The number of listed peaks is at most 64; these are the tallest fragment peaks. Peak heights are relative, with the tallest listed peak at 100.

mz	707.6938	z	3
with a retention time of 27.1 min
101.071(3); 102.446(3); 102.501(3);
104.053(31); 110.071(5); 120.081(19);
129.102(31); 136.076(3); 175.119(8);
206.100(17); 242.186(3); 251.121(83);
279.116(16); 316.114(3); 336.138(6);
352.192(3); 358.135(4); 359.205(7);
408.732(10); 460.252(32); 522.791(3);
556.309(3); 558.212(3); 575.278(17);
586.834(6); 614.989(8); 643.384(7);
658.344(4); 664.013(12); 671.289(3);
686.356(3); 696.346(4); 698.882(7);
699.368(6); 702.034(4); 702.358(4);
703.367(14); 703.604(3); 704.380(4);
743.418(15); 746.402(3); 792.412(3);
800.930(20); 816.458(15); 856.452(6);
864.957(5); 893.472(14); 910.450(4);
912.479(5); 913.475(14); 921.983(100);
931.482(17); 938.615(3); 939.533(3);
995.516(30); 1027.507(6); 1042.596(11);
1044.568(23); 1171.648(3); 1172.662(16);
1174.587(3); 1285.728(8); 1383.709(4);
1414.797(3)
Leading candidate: MFGGQDAELKLDLKDTPSR
Posterior probability: 99%
Close rivals: none in contention
Elemental formula: C91H149N25O31S; Bond coverage: 17 of 18; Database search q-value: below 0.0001; Protein: exo-alpha-sialidase (Amuc_1835, B2UN42); Protein positions: 62-80; Taxon: Akkermansia muciniphila; Measured neutral mass: 2120.060 Da; Order not fixed by the main ion series: P17-S18
Annotated peaks: 101.071 [immonium Q], 104.053 [immonium M], 120.081 [immonium F], 175.119 [y1], 242.186 [int(LK)], 251.121 [a2], 279.116 [b2], 316.114 [int(DAE)], 336.138 [b3], 352.192 [y6 2+], 358.135 [int(GGQD)], 359.205 [y3], 408.732 [y7 2+], 460.252 [y4], 522.791 [y9 2+], 575.278 [y5], 586.834 [y10 2+], 614.989 [y17 3+], 643.384 [y11 2+], 664.013 [y18 3+], 703.367 [y6], 743.418 [y13 2+], 792.412 [y14-NH3 2+], 800.930 [y14 2+], 816.458 [y7], 856.452 [y15-NH3 2+], 864.957 [y15 2+], 893.472 [y16 2+], 913.475 [y8-H2O], 921.983 [y17 2+], 931.482 [y8], 995.516 [y18 2+], 1044.568 [y9], 1172.662 [y10], 1414.797 [y12]

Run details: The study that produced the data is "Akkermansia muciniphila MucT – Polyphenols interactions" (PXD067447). Species sampled: Akkermansia muciniphila ATCC BAA-835. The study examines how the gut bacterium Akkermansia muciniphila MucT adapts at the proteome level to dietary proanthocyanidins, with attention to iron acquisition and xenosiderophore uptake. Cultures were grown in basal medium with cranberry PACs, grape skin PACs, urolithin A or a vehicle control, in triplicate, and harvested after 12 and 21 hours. The sample: strain: MucT (ATCC BAA-835); material: cells; medium: basal medium; treatment: vehicle control; time: 21 h. The peptides result from digestion with trypsin. Spectra from Orbitrap Exploris 480, fragmentation method HCD.